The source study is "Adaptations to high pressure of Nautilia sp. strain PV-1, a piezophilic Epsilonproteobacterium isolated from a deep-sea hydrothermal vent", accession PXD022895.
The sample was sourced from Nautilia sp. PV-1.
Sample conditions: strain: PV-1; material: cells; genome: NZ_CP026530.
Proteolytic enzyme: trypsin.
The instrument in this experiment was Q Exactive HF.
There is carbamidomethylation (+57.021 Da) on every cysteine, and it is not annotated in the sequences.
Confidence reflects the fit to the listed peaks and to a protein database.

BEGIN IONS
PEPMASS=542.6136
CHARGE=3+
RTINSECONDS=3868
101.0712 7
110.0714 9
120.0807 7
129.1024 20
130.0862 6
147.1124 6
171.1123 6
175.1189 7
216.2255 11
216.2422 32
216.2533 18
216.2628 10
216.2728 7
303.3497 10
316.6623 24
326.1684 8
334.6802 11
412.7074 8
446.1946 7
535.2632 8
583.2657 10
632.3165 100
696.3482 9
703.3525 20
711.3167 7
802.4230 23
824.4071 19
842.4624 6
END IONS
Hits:
1. IMHSNIQVAPTCVR [confident, 99%]
Molecular formula: C68H116N22O20S2
Precursor error: +0.7 ppm
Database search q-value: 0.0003
Protein match: Aspartate-semialdehyde dehydrogenase (asd, B9L8X2)
Position in protein: 227-240
Precursor neutral mass: 1624.819 Da
Order taken from the database: I1-N5, T11-V13
Peaks accounted for: 175.1189 y1 | 535.2632 y4 | 632.3165 y5 | 316.6623 y5^2 | 703.3525 y6 | 802.4230 y7 | 583.2657 b5 | 696.3482 b6 | 824.4071 b7 | 412.7074 b7^2 | 171.1123 internal-VA | 101.0712 imm Q | 110.0714 imm H